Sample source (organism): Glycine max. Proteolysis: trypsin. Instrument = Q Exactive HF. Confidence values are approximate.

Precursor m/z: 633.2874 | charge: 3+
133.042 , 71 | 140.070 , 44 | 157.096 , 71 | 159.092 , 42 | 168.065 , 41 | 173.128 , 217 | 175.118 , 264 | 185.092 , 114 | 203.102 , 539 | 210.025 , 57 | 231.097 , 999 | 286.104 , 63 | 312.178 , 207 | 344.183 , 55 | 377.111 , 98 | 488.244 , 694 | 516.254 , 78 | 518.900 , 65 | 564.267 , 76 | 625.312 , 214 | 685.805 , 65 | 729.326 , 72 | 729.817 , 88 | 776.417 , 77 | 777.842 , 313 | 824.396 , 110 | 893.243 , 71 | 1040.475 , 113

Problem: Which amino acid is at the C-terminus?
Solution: R, that is, arginine.

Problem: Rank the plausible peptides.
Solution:
  TELPSGGESSEAQHPSER	secure

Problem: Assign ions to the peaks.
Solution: 175.118 [y1 +R], 488.244 [y4 +PSE], 625.312 [y5 +H], 824.396 [y7 +AQ], 1040.475 [y9 +SE], 564.267 [y10 2+ +S], 685.805 [y13 2+ +GGE], 729.326 [y14 2+ +S], 777.842 [y15 2+ +P], 518.900 [y15 3+], 231.097 [b2 +TE], 344.183 [b3 +L], 203.102 [a2], 157.096 [internal-PS-CO], 185.092 [internal-PS]